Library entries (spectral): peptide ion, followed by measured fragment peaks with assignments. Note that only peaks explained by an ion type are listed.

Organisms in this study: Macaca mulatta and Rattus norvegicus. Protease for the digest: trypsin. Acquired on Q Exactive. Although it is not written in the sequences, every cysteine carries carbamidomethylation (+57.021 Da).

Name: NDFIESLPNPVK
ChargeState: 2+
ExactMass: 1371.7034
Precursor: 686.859
m/z | I(rel) % | Ion
:-: | :-: | :-:
102.05 | 13 | immonium E
120.08 | 100 | immonium F
129.10 | 52 | y_1-H2O
130.08 | 14 | y_1-NH3
147.11 | 31 | y_1
197.13 | 14 | int PV
202.08 | 14 | a_2
212.10 | 19 | int PN
230.07 | 64 | b_2
233.16 | 21 | int FI-CO
261.16 | 8 | int FI
343.23 | 44 | y_3
349.15 | 10 | a_3
360.12 | 13 | b_3-NH3
377.14 | 100 | b_3
408.22 | 9 | int PNPV
440.24 | 7 | y_4-NH3
457.27 | 7 | y_4
537.30 | 9 | y_5-NH3
554.32 | 92 | y_5
667.41 | 13 | y_6
754.44 | 43 | y_7
865.47 | 12 | y_8-H2O
883.48 | 70 | y_8
996.56 | 37 | y_9
1143.64 | 14 | y_10
Certainty: good, 95%

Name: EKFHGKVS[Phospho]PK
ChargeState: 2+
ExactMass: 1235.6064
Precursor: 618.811
m/z | I(rel) % | Ion
:-: | :-: | :-:
102.05 | 12 | a_1
110.07 | 15 | immonium H
129.10 | 100 | y_1-H2O
130.09 | 17 | y_1-NH3
147.11 | 35 | y_1
240.13 | 28 | b_2-H2O
244.16 | 25 | y_2
405.21 | 19 | b_3
412.26 | 8 | y_4-H3PO4
441.25 | 13 | y_8-H3PO4++
524.26 | 8 | b_4-H2O
569.82 | 63 | p-H3PO4++
597.37 | 23 | y_6-H3PO4
609.80 | 19 | p-H2O++
695.35 | 17 | y_6
734.43 | 21 | y_7-H3PO4
808.44 | 7 | b_7-H2O
832.41 | 12 | y_7
881.49 | 20 | y_8-H3PO4
895.47 | 10 | b_8-H3PO4
979.48 | 8 | y_8
Certainty: firm, 99%